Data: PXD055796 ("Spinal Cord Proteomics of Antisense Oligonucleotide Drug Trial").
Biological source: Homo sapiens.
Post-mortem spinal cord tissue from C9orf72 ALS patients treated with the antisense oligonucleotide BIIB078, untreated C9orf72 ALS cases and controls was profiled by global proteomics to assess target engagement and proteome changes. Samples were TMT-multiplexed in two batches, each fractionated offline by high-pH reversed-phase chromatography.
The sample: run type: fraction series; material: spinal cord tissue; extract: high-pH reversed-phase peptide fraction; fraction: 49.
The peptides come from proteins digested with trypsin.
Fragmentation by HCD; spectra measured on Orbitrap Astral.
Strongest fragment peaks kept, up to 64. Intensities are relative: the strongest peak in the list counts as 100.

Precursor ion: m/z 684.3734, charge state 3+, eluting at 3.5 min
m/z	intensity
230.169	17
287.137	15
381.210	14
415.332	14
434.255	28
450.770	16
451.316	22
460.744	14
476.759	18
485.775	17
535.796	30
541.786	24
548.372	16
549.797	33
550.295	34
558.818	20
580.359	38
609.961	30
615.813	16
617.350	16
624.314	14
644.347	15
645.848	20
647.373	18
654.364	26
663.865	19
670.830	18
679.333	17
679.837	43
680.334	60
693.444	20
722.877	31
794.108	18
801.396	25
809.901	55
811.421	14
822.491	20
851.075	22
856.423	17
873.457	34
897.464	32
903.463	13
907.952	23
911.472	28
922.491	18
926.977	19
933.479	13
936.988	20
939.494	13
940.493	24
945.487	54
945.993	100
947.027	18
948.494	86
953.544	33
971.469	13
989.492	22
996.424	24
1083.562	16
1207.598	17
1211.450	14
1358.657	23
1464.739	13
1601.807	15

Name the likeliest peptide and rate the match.
[+304.2071]-EREHLEMELEK[+304.2071] (99%)

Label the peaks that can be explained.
[(451.316, "y1+ +K[+304.2071]"), (580.359, "y2+ +E"), (693.444, "y3+ +L"), (822.491, "y4+ +E"), (953.544, "y5+ +M"), (541.786, "y6++ +E"), (434.255, "b1+ +[+304.2071]-E"), (549.797, "b6++"), (1358.657, "b8+ +ME"), (679.837, "b8++"), (722.877, "y9-NH3++"), (476.759, "b5-NH3++"), (670.830, "b8-H2O++"), (550.295, "b6++ iso1"), (680.334, "b8++ iso1")]

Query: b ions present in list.
b1, b6 and b8.